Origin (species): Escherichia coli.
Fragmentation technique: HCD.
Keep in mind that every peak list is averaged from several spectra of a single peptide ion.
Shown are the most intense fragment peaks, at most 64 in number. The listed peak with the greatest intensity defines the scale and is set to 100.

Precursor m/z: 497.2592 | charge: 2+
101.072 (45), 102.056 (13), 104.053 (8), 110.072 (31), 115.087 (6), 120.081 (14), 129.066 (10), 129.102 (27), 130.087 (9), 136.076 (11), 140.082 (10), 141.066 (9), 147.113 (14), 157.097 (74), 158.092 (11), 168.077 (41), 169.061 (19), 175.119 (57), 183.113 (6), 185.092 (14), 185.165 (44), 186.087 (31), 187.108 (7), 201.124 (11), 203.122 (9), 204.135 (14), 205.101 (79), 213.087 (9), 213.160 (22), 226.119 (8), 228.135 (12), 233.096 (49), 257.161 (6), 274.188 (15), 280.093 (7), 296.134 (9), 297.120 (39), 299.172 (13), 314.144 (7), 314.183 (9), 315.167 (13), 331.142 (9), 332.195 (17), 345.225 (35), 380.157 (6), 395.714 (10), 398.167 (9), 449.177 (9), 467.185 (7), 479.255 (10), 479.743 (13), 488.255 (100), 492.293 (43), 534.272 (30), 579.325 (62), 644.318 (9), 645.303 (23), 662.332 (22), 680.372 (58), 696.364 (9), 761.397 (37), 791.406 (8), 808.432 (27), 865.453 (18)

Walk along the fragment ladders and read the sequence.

Neutral precursor mass: 992.504 Da, from m/z 497.2592 at charge 2+.

Beginning at water plus a proton (19.018), read the y ions from the C-terminus:
y1 175.119: +156.101 = R
y2 274.188: +99.069 = V
y3 345.225: +71.037 = A
y4 492.293: +147.068 = F
y5 579.325: +87.032 = S
y6 680.372: +101.047 = T
y7 808.432: +128.060 = Q
y8 865.453: +57.021 = G
Beyond the last y ion, up to the whole peptide (MH+): 128.06 = Q

The b ladder begins at 1.007 (a proton) and is read from the N-terminus:
b2 186.087: +185.080 = a gap that could be A + N, or G + Q
b3 314.144: +128.057 = Q

It matches QGQTSFAVR, which is 992.504 Da by calculation.

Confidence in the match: 99%
Marked peaks:
- y1, 175.119
- y2, 274.188
- y3, 345.225
- y4, 492.293
- y5, 579.325
- y6, 680.372
- y7, 808.432
- y8, 865.453
- b2, 186.087
- b3, 314.144
- y2-NH3, 257.161
- y7-NH3, 791.406
- y7-H2O 2+, 395.714
- b2-H2O, 168.077
- b2-NH3, 169.061
- b3-H2O, 296.134
- b3-NH3, 297.120
- b4-NH3, 398.167
- a1, 101.072
- a2, 158.092
- parent-H2O 2+, 488.255
- imm F, 120.081